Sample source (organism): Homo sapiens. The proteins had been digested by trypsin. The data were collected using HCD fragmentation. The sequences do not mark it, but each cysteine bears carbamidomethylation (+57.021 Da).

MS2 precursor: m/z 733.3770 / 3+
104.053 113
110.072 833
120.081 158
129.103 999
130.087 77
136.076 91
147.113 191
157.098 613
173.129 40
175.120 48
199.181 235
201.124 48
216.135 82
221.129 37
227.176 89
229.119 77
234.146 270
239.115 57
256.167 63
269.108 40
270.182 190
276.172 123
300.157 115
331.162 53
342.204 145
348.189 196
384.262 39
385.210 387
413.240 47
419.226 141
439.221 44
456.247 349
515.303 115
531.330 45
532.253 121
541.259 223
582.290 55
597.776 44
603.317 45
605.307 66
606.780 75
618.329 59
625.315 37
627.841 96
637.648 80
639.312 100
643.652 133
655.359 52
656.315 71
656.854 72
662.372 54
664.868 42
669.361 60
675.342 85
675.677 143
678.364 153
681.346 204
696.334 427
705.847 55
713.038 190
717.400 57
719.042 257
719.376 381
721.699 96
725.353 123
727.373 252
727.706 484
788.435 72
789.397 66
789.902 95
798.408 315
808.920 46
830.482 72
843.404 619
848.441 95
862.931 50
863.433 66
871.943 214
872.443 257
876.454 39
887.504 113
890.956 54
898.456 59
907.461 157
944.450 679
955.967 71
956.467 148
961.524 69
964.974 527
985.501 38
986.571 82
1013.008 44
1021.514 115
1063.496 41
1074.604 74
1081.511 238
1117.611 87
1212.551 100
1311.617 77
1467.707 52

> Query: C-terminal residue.
K, lysine.

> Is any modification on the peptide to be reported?
Yes. Modification entry: carbamylation on the N-terminus.

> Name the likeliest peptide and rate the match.
1. [Carbamyl]-LIDAFKGVVMHTFGGYANSK	99%

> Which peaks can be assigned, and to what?
  147.113 y1 +K
  234.146 y2 +S
  348.189 y3 +N
  419.226 y4 +A
  582.290 y5 +Y
  639.312 y6 +G
  696.334 y7 +G
  843.404 y8 +F
  944.450 y9 +T
  1081.511 y10 +H
  541.259 y10++
  1212.551 y11 +M
  606.780 y11++
  1311.617 y12 +V
  656.315 y12++
  705.847 y13++ +V
  1467.707 y14 +G
  798.408 y15++ +K
  871.943 y16++ +F
  907.461 y17++ +A
  605.307 y17+++
  964.974 y18++ +D
  643.652 y18+++
  1021.514 y19++ +I
  681.346 y19+++
  157.098 b1 +[Carbamyl]-L
  270.182 b2 +I
  385.210 b3 +D
  456.247 b4 +A
  603.317 b5 +F
  788.435 b7 +KG
  887.504 b8 +V
  986.571 b9 +V
  1117.611 b10 +M
  627.841 b11++ +H
  678.364 b12++ +T
  808.920 b15++ +FGG
  130.087 y1-NH3
  216.135 y2-H2O
  331.162 y3-NH3
  1063.496 y10-H2O
  532.253 y10-H2O++
  597.776 y11-H2O++
  725.353 y14-H2O++
  789.397 y15-H2O++
  862.931 y16-H2O++
  863.433 y16-NH3++
  898.456 y17-H2O++
  955.967 y18-H2O++
  956.467 y18-NH3++
  1013.008 y19-NH3++
  669.361 b12-H2O++
  129.103 a1
  727.373 parent-H2O+++
  727.706 parent-NH3+++
  201.124 internal ID-CO
  229.119 internal ID
  239.115 internal HT
  256.167 internal GVV
  269.108 internal MH
  276.172 internal FK
  300.157 internal IDA
  384.262 internal KGVV
  104.053 Imm-M
  110.072 Imm-H
  120.081 Imm-F
  136.076 Imm-Y
  789.902 y15-H2O++ iso1
  872.443 y16++ iso1